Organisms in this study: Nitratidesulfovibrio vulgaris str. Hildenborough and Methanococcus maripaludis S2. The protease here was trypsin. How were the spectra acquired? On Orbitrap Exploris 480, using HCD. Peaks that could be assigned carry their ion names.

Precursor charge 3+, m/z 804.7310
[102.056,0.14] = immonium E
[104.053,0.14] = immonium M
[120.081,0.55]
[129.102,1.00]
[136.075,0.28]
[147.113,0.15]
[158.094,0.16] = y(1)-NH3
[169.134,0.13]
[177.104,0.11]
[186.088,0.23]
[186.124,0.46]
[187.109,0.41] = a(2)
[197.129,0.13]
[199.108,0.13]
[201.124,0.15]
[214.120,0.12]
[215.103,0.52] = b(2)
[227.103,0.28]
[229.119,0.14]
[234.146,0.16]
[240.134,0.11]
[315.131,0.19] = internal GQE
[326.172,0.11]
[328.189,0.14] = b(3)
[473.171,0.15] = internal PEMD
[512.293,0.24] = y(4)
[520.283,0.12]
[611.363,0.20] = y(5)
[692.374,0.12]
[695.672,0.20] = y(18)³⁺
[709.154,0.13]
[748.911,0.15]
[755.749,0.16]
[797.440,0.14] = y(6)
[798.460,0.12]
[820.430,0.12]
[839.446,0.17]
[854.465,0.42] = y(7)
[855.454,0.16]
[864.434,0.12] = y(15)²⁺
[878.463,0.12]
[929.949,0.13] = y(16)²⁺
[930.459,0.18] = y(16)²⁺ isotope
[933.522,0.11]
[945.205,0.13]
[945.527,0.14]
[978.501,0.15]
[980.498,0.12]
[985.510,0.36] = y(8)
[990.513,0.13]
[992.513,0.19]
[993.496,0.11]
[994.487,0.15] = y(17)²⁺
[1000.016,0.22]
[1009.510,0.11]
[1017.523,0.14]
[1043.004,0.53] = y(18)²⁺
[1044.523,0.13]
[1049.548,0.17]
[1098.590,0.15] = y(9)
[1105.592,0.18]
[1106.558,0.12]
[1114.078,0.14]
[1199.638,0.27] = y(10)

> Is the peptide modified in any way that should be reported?
Negative.

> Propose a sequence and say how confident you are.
{"DVIPEMDGQEVTLMGWVHSIR": 0.99}